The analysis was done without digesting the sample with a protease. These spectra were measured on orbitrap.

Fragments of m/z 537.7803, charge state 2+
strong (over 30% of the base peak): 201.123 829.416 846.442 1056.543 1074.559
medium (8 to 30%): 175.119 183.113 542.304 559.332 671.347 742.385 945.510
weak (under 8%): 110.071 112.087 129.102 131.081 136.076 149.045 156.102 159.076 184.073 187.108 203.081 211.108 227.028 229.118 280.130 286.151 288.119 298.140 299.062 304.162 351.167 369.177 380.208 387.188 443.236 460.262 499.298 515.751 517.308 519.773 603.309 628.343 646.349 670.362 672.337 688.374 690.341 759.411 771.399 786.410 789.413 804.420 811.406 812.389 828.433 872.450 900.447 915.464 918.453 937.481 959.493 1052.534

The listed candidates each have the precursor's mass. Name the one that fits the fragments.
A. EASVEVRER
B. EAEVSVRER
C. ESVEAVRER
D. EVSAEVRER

(D)

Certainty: firm, 99%
Fragment ions:
| m/z | ion |
|---|---|
| 112.087 | R-NH3 immonium |
| 131.081 | SA-CO internal |
| 159.076 | SA internal |
| 175.119 | y1 |
| 187.108 | VS internal |
| 201.123 | a2 |
| 211.108 | b2-H2O |
| 229.118 | b2 |
| 286.151 | y2-H2O |
| 288.119 | SAE internal |
| 298.140 | b3-H2O |
| 304.162 | y2 |
| 369.177 | b4-H2O |
| 380.208 | y6++ |
| 387.188 | b4 |
| 443.236 | y3-NH3 |
| 460.262 | y3 |
| 542.304 | y4-NH3 |
| 559.332 | y4 |
| 670.362 | y5-H2O |
| 671.347 | y5-NH3 |
| 688.374 | y5 |
| 742.385 | y6-NH3 |
| 759.411 | y6 |
| 771.399 | b7 |
| 828.433 | y7-H2O |
| 829.416 | y7-NH3 |
| 846.442 | y7 |
| 872.450 | a8 |
| 900.447 | b8 |
| 945.510 | y8 |
| 1074.559 | prec |